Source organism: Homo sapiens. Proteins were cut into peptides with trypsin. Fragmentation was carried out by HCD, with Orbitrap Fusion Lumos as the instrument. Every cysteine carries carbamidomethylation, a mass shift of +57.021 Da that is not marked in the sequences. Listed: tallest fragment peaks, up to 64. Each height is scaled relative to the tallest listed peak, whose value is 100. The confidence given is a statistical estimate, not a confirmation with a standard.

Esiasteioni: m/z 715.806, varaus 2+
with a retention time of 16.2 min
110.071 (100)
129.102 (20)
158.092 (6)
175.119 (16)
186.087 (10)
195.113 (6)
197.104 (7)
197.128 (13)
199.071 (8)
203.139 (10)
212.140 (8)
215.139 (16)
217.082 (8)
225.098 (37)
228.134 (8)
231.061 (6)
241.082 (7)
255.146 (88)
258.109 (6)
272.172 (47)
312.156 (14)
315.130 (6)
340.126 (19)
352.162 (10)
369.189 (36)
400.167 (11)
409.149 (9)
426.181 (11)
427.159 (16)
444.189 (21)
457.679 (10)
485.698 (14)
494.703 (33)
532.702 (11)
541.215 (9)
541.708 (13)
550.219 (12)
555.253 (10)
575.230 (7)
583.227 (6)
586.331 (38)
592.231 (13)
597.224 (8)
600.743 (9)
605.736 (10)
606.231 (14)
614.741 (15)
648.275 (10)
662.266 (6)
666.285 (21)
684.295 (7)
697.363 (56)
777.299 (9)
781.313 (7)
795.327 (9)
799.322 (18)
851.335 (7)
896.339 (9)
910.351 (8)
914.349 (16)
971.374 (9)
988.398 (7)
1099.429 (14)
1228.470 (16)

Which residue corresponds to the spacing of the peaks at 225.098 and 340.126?
Measured gap 115.028 versus residue mass 115.027: a match to aspartate (D).

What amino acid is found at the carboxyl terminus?
Alanine, i.e. A.

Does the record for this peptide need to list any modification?
None to report.

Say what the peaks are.
203.14,y2
225.10,b2
340.13,b3
427.16,b4
555.25,b5
684.30,b6
799.32,b7
400.17,b7²⁺
914.35,b8
457.68,b8²⁺
971.37,b9
1099.43,b10
550.22,b10²⁺
1228.47,b11
614.74,b11²⁺
409.15,b4-H2O
666.29,b6-H2O
781.31,b7-H2O
896.34,b8-H2O
541.22,b10-H2O²⁺
541.71,b10-NH3²⁺
605.74,b11-H2O²⁺
606.23,b11-NH3²⁺
197.10,a2
158.09,int(GQ-CO)
186.09,int(GQ)
231.06,int(DD)
258.11,int(QE)
315.13,int(GQE)
110.07,immonium H

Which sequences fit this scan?
HSDSKEDDGQEIA
Certainty: near certain

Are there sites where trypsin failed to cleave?
It contains 1, located after K5.

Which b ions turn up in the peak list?
b2, b3, b4, b5, b6, b7, b8, b9, b10 and b11.

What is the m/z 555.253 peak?
m/z 555.253 corresponds to b5, i.e. the first 5 residues (HSDSK), charge 1+.